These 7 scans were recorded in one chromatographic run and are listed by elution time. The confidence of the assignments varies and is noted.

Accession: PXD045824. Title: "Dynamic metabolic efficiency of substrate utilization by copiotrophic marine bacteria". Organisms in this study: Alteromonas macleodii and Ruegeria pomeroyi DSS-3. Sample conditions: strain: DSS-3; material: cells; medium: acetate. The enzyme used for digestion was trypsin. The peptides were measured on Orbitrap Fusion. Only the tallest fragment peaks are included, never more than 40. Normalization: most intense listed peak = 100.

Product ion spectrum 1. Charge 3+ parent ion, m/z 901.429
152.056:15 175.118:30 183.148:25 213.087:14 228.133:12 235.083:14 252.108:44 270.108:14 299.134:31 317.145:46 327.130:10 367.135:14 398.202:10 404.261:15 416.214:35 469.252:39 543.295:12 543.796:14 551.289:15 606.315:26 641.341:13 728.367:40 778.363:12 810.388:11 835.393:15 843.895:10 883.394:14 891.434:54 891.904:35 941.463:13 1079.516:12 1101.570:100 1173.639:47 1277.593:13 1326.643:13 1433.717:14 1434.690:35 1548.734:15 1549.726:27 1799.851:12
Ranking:
  TSQVQTGTVEGGPDGGQ(+0.98)PIYSTAHQGK selected as M+1 (confidence 40%)
  TSQVQ(+0.98)TGTVEGGPDGGQPIYSTAHQGK selected as M+1 (confidence 30%)
  TSQVQTGTVEGGPDGGQPIYSTAHQGK selected as M+2 (confidence 20%)
The 1 Da shift has two readings: isotope or deamidation.
Precursor neutral mass: 2701.265 Da (M+1 peak)
Annotated peaks (best match): y4 at 469.252, y6 at 641.341, y7 at 728.367, y8 at 891.434, y10 at 1101.570, y10^2+ at 551.289, y18 at 1799.851, y22^2+ at 1079.516, b3 at 317.145, b4 at 416.214, y13-18 at 1326.643, y18-17^2+ at 891.904, b3-18 at 299.134, b4-18 at 398.202, internal PD at 213.087, internal QV at 228.133, internal GPD at 270.108, internal GGPD at 327.130

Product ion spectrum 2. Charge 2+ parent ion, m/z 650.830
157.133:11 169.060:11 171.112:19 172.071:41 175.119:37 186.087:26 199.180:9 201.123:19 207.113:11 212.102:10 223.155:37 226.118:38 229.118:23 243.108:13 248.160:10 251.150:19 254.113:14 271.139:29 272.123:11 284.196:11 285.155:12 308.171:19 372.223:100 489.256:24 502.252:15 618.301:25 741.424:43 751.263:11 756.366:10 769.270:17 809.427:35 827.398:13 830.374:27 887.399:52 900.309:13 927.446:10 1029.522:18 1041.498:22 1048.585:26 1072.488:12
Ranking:
  NGVDSADLGVPQK selected as M+1 (confidence 30%)
Precursor neutral mass: 1299.645 Da (M+1 peak)
Annotated peaks: y3 at 372.223, y10 at 1029.522, b2 at 172.071, b3 at 271.139, b3-17 at 254.113, internal GVD at 272.123

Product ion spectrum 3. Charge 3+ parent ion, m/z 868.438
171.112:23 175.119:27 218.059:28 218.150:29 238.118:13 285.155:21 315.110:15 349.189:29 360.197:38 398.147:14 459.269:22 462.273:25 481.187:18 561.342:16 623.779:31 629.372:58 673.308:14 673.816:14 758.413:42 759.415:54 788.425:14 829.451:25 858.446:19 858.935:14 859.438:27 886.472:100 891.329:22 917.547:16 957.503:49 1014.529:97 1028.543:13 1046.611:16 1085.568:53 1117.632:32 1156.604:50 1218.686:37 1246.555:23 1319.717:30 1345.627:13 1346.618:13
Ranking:
  VKGAPAGFEGC(+57.02)GDVVAAGAGAEGLVGQR selected as M+3 (confidence 90%)
Modified residues: carbamidomethylation on C11 | Bonds covered: 13 of 27 | Precursor neutral mass: 2602.292 Da (M+3 peak) | Order not shown by the fragments: V1-D13, G23-L24, G26-Q27
Annotated peaks: y1 at 175.119, y3 at 360.197, y4 at 459.269, y6 at 629.372, y7 at 758.413, y8 at 829.451, y9 at 886.472, y10 at 957.503, y11 at 1014.529, y12 at 1085.568, y13 at 1156.604, b13 at 1246.555, b13^2+ at 623.779, b14 at 1345.627, b14^2+ at 673.308, internal VA at 171.112, internal GC(+57.02) at 218.059, internal VGQ at 285.155, b14^2+ 13C at 673.816, y7 13C at 759.415, b14 13C at 1346.618

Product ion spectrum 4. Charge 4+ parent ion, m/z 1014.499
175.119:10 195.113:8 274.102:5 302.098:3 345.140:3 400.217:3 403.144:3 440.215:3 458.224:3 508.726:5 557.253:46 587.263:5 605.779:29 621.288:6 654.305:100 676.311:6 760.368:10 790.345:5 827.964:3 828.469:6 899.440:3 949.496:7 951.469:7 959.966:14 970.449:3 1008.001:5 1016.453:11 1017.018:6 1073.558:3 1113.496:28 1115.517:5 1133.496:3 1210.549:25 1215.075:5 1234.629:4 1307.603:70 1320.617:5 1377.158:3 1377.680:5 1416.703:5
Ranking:
  IGATDYLSKP(+15.99)ADATDITNALLATGDELPPPPENPMSADR selected as M+1 (confidence 90%)
Modified residues: oxidation on P10 | Bonds covered: 10 of 38 | Precursor neutral mass: 4053.967 Da (M+1 peak) | Order not shown by the fragments: I1-D5, L7-K9, P10-L27, P31-E32, P34-D38
Annotated peaks: y1 at 175.119, y6 at 676.311, y7 at 790.345, y9 at 1016.453, y9^2+ at 508.726, y10 at 1113.496, y10^2+ at 557.253, y11 at 1210.549, y11^2+ at 605.779, y12 at 1307.603, y12^2+ at 654.305, b5 at 458.224, b6 at 621.288, b9 at 949.496, b5-18 at 440.215, internal PP at 195.113, internal TGD at 274.102, internal GDE at 302.098, internal GATD at 345.140, internal SKP(+15.99)A at 400.217, internal DATD at 403.144

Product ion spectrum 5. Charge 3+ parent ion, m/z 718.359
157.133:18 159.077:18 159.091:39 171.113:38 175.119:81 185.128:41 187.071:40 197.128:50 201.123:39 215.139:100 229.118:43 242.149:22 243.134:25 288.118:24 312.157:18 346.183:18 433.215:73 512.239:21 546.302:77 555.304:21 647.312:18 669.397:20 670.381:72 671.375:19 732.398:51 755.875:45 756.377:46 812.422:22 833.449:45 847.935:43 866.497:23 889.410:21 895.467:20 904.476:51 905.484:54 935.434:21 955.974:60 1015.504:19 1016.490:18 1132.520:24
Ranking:
  ELSEAIAEGDLVATSVLSGNR with a sodium ion in place of a proton (+21.982 Da) (unlocalised) (confidence 45%)
  EISEAIAEGDLVATSVLSGNR, carrying a sodium ion in place of a proton (+21.982 Da) at an undetermined site (confidence 45%)
I/L variants: identical fragment masses.
Precursor neutral mass: 2152.055 Da
Annotated peaks (best match): y1 at 175.119, y3 at 346.183, y4 at 433.215, y5 at 546.302, y7 at 732.398, y8 at 833.449, y9 at 904.476, y15^2+ at 755.875, y16^2+ at 812.422, y17^2+ at 847.935, y19^2+ at 955.974, b2 at 243.134, b3-18 at 312.157, b5-18 at 512.239, b11-18 at 1132.520, a2 at 215.139, internal AI-28 at 157.133, internal EG-28 at 159.077, internal VA at 171.113, internal AI at 185.128, internal EG at 187.071, internal LS at 201.123, internal SEA at 288.118, y15^2+ 13C at 756.377, y9 13C at 905.484

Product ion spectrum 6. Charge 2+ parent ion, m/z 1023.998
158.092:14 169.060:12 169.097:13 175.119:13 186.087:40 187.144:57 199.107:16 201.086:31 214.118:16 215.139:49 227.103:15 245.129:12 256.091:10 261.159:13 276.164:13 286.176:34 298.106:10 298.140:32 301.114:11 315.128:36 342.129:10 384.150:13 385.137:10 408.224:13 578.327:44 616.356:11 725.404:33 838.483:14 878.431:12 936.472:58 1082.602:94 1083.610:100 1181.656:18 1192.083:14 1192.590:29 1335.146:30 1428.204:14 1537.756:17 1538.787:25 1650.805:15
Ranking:
  NAESYDGQVPFLFGLNFK selected as M+1 (confidence 85%)
Modified residues: none | Bonds covered: 8 of 17 | Precursor neutral mass: 2045.981 Da (M+1 peak) | Order not shown by the fragments: N1-A2, S4-Q8, P10-F11, G14-L15, N16-K18
Annotated peaks: y3 at 408.224, y5 at 578.327, y6 at 725.404, y7 at 838.483, y9 at 1082.602, y10 at 1181.656, b2 at 186.087, b3 at 315.128, b2-17 at 169.060, b3-17 at 298.106, b4-18 at 384.150, b4-17 at 385.137, a2 at 158.092, internal DGQ at 301.114, y9 13C at 1083.610

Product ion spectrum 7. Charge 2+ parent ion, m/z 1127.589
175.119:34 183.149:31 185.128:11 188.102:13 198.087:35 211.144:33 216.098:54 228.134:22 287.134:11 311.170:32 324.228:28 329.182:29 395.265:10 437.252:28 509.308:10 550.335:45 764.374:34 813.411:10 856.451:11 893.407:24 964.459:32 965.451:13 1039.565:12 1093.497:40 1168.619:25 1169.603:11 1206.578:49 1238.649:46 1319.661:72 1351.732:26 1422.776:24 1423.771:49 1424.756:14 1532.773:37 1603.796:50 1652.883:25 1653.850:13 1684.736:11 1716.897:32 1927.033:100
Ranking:
  ALSAQMTQALAQNLFDIYVR selected as M+1 (confidence 80%)
  ALSAQMTQ(+0.98)ALAQNLFDIYVR (confidence 5%)
The 1 Da shift has two readings: isotope or deamidation.
Precursor neutral mass: 2253.163 Da (M+1 peak)
Annotated peaks (best match): y1 at 175.119, y3 at 437.252, y4 at 550.335, y8 at 1039.565, y10 at 1238.649, y11 at 1351.732, y12 at 1422.776, b2 at 185.128, y12 13C at 1423.771